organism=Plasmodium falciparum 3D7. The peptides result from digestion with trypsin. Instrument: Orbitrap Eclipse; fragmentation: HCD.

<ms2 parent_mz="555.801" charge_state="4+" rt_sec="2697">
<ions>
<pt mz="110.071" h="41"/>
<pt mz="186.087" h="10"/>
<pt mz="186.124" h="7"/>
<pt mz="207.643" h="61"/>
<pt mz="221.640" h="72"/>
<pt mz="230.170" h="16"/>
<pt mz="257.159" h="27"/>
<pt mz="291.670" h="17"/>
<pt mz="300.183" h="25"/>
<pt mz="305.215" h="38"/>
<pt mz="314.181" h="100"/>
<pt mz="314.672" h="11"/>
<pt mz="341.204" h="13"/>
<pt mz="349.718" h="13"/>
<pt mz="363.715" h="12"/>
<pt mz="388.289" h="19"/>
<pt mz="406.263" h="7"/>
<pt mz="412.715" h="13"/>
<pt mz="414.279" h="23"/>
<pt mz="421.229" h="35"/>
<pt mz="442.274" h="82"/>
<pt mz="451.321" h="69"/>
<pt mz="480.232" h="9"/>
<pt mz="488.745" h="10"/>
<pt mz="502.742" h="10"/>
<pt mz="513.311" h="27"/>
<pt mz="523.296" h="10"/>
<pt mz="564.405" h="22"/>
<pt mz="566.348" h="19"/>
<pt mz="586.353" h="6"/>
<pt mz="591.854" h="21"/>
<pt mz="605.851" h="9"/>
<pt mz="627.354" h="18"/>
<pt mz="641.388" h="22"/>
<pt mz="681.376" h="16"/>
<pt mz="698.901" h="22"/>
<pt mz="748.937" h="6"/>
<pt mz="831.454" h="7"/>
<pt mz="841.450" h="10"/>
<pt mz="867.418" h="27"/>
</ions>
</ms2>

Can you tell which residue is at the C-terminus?
Lysine (K)

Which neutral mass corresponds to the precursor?
Neutral mass: 2219.175 Da; formula: (m/z − 1.00728) × 4.

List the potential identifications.
[TMTpro]-HANVDVS[Phospho]K[TMTpro]DDK[TMTpro] (firm)

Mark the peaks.
ion	m/z
y1	451.321
y2	566.348
y3	681.376
b1	442.274
b1++	221.640
b2	513.311
b2++	257.159
b3	627.354
b3++	314.181
b4++	363.715
b5	841.450
b5++	421.229
y5-H3PO4++	591.854
y6-H3PO4++	641.388
y7-H3PO4++	698.901
b5-NH3++	412.715
a1	414.279
int(AN)	186.087
imm. H	110.071
cleaved tag	305.215

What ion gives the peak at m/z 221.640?
Ion: b1++. m/z: 221.640. Corresponds to the first residue (H), charge 2+.

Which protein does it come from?
Chromodomain-helicase-DNA-binding protein 1 homolog, putative (PF3D7_1023900, Q8IJG6), residues 2734 to 2744.

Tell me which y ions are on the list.
y1, y2 and y3.

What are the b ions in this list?
b1, b2, b3, b4 and b5.